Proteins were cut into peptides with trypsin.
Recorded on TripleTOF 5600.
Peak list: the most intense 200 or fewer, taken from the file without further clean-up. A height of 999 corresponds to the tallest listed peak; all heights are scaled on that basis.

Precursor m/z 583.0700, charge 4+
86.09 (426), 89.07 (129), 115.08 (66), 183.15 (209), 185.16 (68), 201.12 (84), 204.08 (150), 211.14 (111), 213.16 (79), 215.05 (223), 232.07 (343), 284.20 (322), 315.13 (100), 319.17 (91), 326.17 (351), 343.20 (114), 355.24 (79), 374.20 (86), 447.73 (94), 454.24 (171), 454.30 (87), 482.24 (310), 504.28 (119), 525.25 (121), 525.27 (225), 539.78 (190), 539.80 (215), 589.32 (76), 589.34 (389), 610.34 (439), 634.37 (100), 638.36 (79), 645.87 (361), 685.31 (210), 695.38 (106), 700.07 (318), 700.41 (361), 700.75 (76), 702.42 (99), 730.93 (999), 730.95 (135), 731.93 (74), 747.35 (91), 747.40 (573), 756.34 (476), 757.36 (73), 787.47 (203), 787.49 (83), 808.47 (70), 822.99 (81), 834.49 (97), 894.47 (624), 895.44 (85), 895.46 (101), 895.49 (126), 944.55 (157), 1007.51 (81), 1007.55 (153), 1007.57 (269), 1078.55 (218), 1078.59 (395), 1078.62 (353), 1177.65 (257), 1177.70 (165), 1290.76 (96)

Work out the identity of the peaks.
319.17,y3
482.24,y4
610.34,y5
747.40,y6
374.20,y6^2
894.47,y7
447.73,y7^2
1007.55,y8
504.28,y8^2
1078.59,y9
539.80,y9^2
1177.65,y10
589.32,y10^2
1290.76,y11
645.87,y11^2
702.42,y12^2
730.93,y13^2
787.47,y14^2
822.99,y15^2
944.55,y17^2
700.07,y19^3
232.07,b2
685.31,b6
756.34,b7
204.08,a2
326.17,int PLD
355.24,int AIGL
454.24,int PLDQ
525.27,int PLDQA
638.36,int PLDQAI
86.09,L/I immonium
700.41,y19^3 M+1
700.75,y19^3 M+2
895.46,y7 M+1

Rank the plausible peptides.
AC[Carbamidomethyl]PLDQAIGLLVAIFHKYSGR - 99%

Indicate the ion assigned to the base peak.
m/z 730.93 is y13^2: the last 13 residues (GLLVAIFHKYSGR), charge 2+.

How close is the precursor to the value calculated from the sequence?
theoretical_mz=583.0676; error=+4.1 ppm.